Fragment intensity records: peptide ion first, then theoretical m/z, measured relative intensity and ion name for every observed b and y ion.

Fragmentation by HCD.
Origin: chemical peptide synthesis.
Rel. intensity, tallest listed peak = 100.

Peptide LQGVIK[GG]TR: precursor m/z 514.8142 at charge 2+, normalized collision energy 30
175.119 3 y1
242.150 27 b2
276.167 6 y2
299.171 11 b3
316.198 2 y4^2
398.240 4 b4
458.272 5 y7^2
518.305 15 y3
631.389 31 y4
730.457 7 y5
787.478 100 y6
915.537 4 y7

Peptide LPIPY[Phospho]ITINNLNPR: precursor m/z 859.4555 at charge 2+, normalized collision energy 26
211.144 9 b2
272.172 5 y2
324.228 7 b3
386.215 2 y3
613.342 1 y5
697.845 100 y11^2
727.385 4 y6
754.387 14 y12^2
777.395 1 b6
802.913 5 y13^2
840.469 2 y7
941.516 4 y8
1054.600 2 y9
1394.683 20 y11
1446.739 1 b12
1507.767 2 y12

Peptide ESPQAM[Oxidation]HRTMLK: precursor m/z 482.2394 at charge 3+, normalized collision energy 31
147.113 21 y1
217.082 12 b2
260.197 5 y2
324.697 2 y5^2
393.226 7 y6^2
466.744 10 y7^2
502.262 48 y8^2
566.292 38 y9^2
614.818 100 y10^2
648.386 3 y5
649.803 5 b11^2
658.334 7 y11^2
785.445 5 y6
932.480 2 y7
1003.518 5 y8

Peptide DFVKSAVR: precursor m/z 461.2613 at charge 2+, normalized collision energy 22
175.119 15 y1
263.103 76 b2
274.187 2 y2
280.679 13 y5^2
330.214 62 y6^2
345.224 10 y3
362.171 25 b3
403.748 74 y7^2
432.257 80 y4
490.266 2 b4
560.352 100 y5
577.298 3 b5
648.335 2 b6
659.420 44 y6
747.404 4 b7